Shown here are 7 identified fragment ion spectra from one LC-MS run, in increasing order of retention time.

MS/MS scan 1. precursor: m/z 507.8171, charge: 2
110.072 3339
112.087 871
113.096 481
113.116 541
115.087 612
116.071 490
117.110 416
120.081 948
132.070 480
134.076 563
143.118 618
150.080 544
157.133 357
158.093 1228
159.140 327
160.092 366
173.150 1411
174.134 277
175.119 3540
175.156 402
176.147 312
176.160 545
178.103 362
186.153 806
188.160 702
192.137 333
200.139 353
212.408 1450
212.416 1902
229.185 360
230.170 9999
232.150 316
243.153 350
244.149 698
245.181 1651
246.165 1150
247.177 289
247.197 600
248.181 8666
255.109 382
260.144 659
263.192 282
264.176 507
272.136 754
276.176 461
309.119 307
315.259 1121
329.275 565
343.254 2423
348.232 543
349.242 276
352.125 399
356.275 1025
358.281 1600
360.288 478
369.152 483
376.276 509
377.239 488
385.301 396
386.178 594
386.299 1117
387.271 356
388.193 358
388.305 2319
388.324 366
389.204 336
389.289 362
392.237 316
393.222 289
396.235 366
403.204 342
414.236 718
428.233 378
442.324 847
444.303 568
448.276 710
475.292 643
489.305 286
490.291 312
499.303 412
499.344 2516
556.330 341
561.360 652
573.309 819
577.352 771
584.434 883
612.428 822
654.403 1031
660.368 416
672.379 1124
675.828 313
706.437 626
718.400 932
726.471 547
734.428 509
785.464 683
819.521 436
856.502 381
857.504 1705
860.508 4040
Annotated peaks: 175.119 y1 +R | 403.204 y3 +NN | 573.309 y5 +GI | 672.379 y6 +V | 343.254 b1 +[+229.1629]-L | 442.324 b2 +V | 499.344 b3 +G | 612.428 b4 +I | 726.471 b5 +N | 158.093 y1-NH3 | 272.136 y2-NH3 | 386.178 y3-NH3 | 315.259 a1 | 584.434 a4 | 499.303 p-NH3^2 | 112.087 imm(R-NH3) | 230.170 intact tag
Candidates, best first:
#1 [+229.1629]-LVGINNR, 99%
Modifications: a TMT 6/10/11-plex tag on the N-terminus | Species: Synechococcus elongatus

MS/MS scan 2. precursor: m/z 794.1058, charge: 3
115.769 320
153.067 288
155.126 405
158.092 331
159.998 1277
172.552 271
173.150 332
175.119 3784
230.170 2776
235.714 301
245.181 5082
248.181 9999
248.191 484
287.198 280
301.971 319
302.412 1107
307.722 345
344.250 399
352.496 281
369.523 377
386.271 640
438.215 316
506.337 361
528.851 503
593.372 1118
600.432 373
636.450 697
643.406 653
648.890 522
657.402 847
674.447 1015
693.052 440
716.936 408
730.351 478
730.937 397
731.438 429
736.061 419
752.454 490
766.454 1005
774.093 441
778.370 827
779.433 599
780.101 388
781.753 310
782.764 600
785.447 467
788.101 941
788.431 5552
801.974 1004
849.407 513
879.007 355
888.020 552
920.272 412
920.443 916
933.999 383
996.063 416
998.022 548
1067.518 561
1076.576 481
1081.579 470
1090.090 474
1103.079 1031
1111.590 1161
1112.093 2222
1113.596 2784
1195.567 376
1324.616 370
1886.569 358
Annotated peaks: 175.119 y1 +R | 778.370 y7 | 849.407 y8 +A | 920.443 y9 +A | 1067.518 y10 +F | 1195.567 y11 +Q | 1324.616 y12 +E | 998.022 y16^2 | 386.271 b1 +[+229.1629]-R | 528.851 b5^2 | 593.372 b6^2 +E | 657.402 b7^2 +Q | 730.937 b8^2 +F | 766.454 b9^2 +A | 801.974 b10^2 +A | 888.020 b12^2 +AT | 158.092 y1-NH3 | 648.890 b7-NH3^2 | 879.007 b12-H2O^2 | 788.101 p-H2O^3 | 788.431 p-NH3^3 | 230.170 intact tag | 731.438 b8^2 M+1
Candidates, best first:
#1 [+229.1629]-REALK[+229.1629]EQFAAATSQSER, 99%
Modifications: a TMT 6/10/11-plex tag on the N-terminus and a TMT 6/10/11-plex tag on K5 | Species: Synechococcus sp.

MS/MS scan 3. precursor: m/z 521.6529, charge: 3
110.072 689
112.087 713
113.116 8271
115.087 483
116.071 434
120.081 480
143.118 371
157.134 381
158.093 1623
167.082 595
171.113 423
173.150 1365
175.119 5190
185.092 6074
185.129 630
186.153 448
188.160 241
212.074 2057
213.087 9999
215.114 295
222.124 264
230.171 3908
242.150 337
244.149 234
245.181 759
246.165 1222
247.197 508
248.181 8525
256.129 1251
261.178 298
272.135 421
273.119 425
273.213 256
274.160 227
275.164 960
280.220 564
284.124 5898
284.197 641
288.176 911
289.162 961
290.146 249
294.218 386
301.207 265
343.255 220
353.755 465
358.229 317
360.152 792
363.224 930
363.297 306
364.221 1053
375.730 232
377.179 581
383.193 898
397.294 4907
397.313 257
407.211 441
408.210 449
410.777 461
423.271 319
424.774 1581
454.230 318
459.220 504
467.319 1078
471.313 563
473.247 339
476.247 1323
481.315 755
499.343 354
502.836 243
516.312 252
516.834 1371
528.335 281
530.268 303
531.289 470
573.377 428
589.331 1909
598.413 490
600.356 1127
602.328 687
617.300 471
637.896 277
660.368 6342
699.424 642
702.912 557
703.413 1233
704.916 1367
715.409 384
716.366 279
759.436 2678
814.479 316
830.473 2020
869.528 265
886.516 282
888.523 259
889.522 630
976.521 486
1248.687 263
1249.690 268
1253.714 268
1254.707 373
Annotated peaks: 175.119 y1 +R | 289.162 y3 +GG | 531.289 y5 +IE | 602.328 y6 +A | 715.409 y7 +I | 976.521 y9 +FN | 294.218 b1^2 +[+229.1629]-K[+229.1629] | 424.774 b3^2 +FN | 481.315 b4^2 +I | 516.834 b5^2 +A | 573.377 b6^2 +I | 637.896 b7^2 +E | 158.093 y1-NH3 | 215.114 y2-NH3 | 272.135 y3-NH3 | 112.087 imm(R-NH3) | 120.081 imm(F) | 230.171 intact tag
Candidates, best first:
#1 [+229.1629]-K[+229.1629]FNIAIEGGR, 90%
Modifications: a TMT 6/10/11-plex tag on the N-terminus and a TMT 6/10/11-plex tag on K1 | Species: Synechococcus elongatus
Another precursor seems to contribute: [+229.1629]-QLEVM[+15.9949]VSGPGSGR/3 at m/z 521.28, with 471.313 b2 | 473.247 y5 | 530.268 y6 | 600.356 b3 | 617.300 y7 | 699.424 b4 | 716.366 y8

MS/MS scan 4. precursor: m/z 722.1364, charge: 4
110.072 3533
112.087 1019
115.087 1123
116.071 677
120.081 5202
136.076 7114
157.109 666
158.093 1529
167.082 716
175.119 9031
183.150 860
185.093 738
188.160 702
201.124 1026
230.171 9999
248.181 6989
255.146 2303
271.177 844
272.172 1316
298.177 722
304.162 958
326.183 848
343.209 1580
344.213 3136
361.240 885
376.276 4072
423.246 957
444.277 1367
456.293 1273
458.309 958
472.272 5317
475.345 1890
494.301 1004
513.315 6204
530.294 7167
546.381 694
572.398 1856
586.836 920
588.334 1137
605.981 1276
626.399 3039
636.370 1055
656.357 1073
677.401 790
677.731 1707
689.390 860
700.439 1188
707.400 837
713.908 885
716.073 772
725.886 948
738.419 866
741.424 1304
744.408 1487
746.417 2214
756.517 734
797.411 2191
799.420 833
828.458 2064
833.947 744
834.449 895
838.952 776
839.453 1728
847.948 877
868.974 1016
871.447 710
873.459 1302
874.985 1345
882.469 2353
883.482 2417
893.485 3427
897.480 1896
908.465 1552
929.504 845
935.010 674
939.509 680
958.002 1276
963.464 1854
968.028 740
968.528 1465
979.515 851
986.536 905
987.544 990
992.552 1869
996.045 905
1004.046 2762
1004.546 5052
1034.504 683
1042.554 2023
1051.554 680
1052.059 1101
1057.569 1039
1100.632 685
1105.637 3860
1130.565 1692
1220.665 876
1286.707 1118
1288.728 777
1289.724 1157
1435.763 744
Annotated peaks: 175.119 y1 +R | 272.172 y2 +P | 343.209 y3 +A | 456.293 y4 +I | 513.315 y5 +G | 626.399 y6 +L | 741.424 y7 +D | 828.458 y8 +S | 929.504 y9 +T | 1435.763 y13 | 1051.554 y18^2 | 344.213 b1 +[+229.1629]-N | 472.272 b2 +Q | 656.357 b4 +PS | 871.447 b6 +QS | 725.886 b10^2 | 847.948 b12^2 +PF | 897.480 b13^2 +V | 1130.565 b17^2 | 157.109 y1-H2O | 158.093 y1-NH3 | 255.146 y2-NH3 | 326.183 y3-NH3 | 1042.554 y18-H2O^2 | 444.277 a2 | 112.087 imm(R-NH3) | 120.081 imm(F) | 136.076 imm(Y) | 230.171 intact tag | 1052.059 y18^2 M+1
Candidates, best first:
#1 [+229.1629]-NQPSQSFYIRPFVYTSDLGIAPR, 99%
Modifications: a TMT 6/10/11-plex tag on the N-terminus | Species: Synechococcus elongatus

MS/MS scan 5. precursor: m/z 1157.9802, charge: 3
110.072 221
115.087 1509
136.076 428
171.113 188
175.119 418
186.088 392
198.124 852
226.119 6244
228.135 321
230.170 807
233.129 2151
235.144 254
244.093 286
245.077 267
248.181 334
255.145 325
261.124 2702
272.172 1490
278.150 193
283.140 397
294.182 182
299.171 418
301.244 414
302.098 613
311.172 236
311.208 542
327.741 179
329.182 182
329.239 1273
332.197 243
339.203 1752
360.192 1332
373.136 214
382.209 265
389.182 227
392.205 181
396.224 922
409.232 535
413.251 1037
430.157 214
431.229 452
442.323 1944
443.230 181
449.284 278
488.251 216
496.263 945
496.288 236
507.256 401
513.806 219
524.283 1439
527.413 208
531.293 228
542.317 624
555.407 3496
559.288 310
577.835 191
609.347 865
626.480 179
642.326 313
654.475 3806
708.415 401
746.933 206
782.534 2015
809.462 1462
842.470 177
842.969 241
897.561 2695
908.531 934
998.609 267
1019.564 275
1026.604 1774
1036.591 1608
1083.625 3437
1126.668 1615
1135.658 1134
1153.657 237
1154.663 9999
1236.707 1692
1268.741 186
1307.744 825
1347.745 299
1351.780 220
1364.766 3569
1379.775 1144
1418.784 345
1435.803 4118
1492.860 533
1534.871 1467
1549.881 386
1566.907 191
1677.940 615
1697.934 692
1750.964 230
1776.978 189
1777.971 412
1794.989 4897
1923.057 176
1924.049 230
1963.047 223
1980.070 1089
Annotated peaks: 175.119 y1 +R | 272.172 y2 +P | 409.232 y3 +H | 496.263 y4 +S | 609.347 y5 +L | 708.415 y6 +V | 809.462 y7 +T | 908.531 y8 +V | 1036.591 y9 +Q | 1135.658 y10 +V | 1236.707 y11 +T | 1307.744 y12 +A | 1364.766 y13 +G | 1435.803 y14 +A | 1534.871 y15 +V | 1697.934 y16 +Y | 1794.989 y17 +P | 1923.057 y18 +Q | 1980.070 y19 +G | 329.239 b1 +[+229.1629]-V | 442.323 b2 +L | 555.407 b3 +L | 654.475 b4 +V | 782.534 b5 +Q | 897.561 b6 +D | 1026.604 b7 +E | 1083.625 b8 +G | 1154.663 b9 +A | 1379.775 b11 +PQ | 1492.860 b12 +I | 1549.881 b13 +G | 1677.940 b14 +Q | 255.145 y2-NH3 | 392.205 y3-NH3 | 1019.564 y9-NH3 | 1347.745 y13-NH3 | 1418.784 y14-NH3 | 1776.978 y17-H2O | 1777.971 y17-NH3 | 1963.047 y19-NH3 | 301.244 a1 | 527.413 a3 | 626.480 a4 | 998.609 a7 | 1126.668 a9 | 1351.780 a11 | 171.113 internal IG | 186.088 internal GQ | 198.124 internal PQ-CO | 226.119 internal PQ | 228.135 internal VQ | 233.129 internal PY-CO | 244.093 internal QD | 245.077 internal DE | 261.124 internal PY | 283.140 internal GQP | 299.171 internal QIG | 302.098 internal DEG | 311.172 internal TVQ-H2O | 329.182 internal TVQ | 339.203 internal PQI | 360.192 internal PYV | 373.136 internal QDE | 389.182 internal QPY | 396.224 internal PQIG | 430.157 internal QDEG | 431.229 internal PYVA | 488.251 internal QPYV | 524.283 internal PQIGQ | 559.288 internal PYVAGA | 110.072 imm(H) | 136.076 imm(Y) | 230.170 intact tag | 1924.049 y18 M+1
Candidates, best first:
#1 [+229.1629]-VLLVQDEGAPQIGQPYVAGATVQVTVLSHPR, 99%
Modifications: a TMT 6/10/11-plex tag on the N-terminus

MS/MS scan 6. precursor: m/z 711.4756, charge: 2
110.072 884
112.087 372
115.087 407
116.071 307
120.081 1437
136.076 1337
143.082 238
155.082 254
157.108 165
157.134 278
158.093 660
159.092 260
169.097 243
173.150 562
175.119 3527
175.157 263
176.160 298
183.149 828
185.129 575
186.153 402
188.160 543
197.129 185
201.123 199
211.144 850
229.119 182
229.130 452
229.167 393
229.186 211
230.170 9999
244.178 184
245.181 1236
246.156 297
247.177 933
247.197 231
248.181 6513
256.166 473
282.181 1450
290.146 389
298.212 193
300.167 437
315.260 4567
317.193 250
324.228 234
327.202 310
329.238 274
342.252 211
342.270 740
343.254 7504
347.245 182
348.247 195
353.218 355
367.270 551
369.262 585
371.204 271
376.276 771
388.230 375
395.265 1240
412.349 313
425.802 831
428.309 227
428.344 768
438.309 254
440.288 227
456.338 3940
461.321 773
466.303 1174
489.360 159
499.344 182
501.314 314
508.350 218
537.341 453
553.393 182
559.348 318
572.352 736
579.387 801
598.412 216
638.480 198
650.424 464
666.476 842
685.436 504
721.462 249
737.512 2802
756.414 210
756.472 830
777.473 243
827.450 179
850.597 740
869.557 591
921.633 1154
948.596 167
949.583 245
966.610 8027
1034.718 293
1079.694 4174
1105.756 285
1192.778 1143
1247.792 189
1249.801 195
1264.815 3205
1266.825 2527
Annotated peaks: 175.119 y1 +R | 246.156 y2 +A | 317.193 y3 +A | 388.230 y4 +A | 501.314 y5 +L | 572.352 y6 +A | 685.436 y7 +I | 756.472 y8 +A | 869.557 y9 +L | 966.610 y10 +P | 1079.694 y11 +L | 343.254 b1 +[+229.1629]-I | 456.338 b2 +L | 553.393 b3 +P | 666.476 b4 +L | 737.512 b5 +A | 850.597 b6 +I | 921.633 b7 +A | 1034.718 b8 +L | 1105.756 b9 +A | 157.108 y1-H2O | 158.093 y1-NH3 | 229.130 y2-NH3 | 300.167 y3-NH3 | 371.204 y4-NH3 | 949.583 y10-NH3 | 315.260 a1 | 428.344 a2 | 638.480 a4 | 115.087 internal AA-CO | 143.082 internal AA | 157.134 internal LA-CO | 183.149 internal LP-CO | 185.129 internal LA | 211.144 internal LP | 256.166 internal AIA | 282.181 internal PLA | 298.212 internal LAI | 324.228 internal LPL | 327.202 internal ALAA | 395.265 internal LPLA | 466.303 internal PLAIA | 579.387 internal PLAIAL | 112.087 imm(R-NH3) | 230.170 intact tag
Candidates, best first:
#1 [+229.1629]-ILPLAIALAAAR, 99%
Modifications: a TMT 6/10/11-plex tag on the N-terminus | Species: Synechococcus elongatus

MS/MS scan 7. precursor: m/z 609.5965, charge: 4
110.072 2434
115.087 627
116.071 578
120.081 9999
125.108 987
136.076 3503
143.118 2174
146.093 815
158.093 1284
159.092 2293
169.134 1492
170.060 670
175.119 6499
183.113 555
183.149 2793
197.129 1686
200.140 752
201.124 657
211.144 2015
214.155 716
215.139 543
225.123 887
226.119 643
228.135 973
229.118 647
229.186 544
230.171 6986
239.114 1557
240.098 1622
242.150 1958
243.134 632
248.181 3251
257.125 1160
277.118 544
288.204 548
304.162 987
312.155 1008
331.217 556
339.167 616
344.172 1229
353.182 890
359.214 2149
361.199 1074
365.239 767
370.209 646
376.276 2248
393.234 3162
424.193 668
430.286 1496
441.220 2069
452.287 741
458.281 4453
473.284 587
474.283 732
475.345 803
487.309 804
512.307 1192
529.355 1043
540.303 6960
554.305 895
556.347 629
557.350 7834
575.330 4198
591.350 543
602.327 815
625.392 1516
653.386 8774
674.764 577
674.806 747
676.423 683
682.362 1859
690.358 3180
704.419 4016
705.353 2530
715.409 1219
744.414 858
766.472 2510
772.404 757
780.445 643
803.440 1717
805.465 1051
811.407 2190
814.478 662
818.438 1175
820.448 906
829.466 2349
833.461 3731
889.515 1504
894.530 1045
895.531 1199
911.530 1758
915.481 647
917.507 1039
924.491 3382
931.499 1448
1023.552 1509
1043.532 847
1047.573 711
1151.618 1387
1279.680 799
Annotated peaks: 175.119 y1 +R | 304.162 y2 +E | 441.220 y3 +H | 554.305 y4 +L | 682.362 y5 +Q | 811.407 y6 +E | 924.491 y7 +L | 1023.552 y8 +V | 1151.618 y9 +Q | 1279.680 y10 +Q | 359.214 b1 +[+229.1629]-E | 458.281 b2 +V | 557.350 b3 +V | 704.419 b4 +F | 833.461 b5 +E | 158.093 y1-NH3 | 424.193 y3-NH3 | 744.414 y12-H2O^2 | 931.499 y15-NH3^2 | 331.217 a1 | 430.286 a2 | 529.355 a3 | 676.423 a4 | 805.465 a5 | 370.209 internal LQQ | 452.287 internal PLLQ | 110.072 imm(H) | 120.081 imm(F) | 230.171 intact tag
Candidates, best first:
#1 [+229.1629]-EVVFEPLLQQVLEQLHER, 99%
Modifications: a TMT 6/10/11-plex tag on the N-terminus

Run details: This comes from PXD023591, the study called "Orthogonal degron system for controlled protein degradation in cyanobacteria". The biological source of the sample is Synechococcus elongatus PCC 7942 = FACHB-805. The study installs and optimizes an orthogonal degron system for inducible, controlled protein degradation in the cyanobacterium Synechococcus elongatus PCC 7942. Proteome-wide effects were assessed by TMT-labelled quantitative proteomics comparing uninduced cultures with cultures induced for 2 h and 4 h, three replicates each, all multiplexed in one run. Conditions of this sample: strain: PCC 7942; method: TMT labelling, nanoLC-MS/MS Q Exactive HF-X, HCD DDA; mixed conditions: uninduced, 2 h induced, 4 h induced degron system (3 replicates each). Proteolysis: trypsin.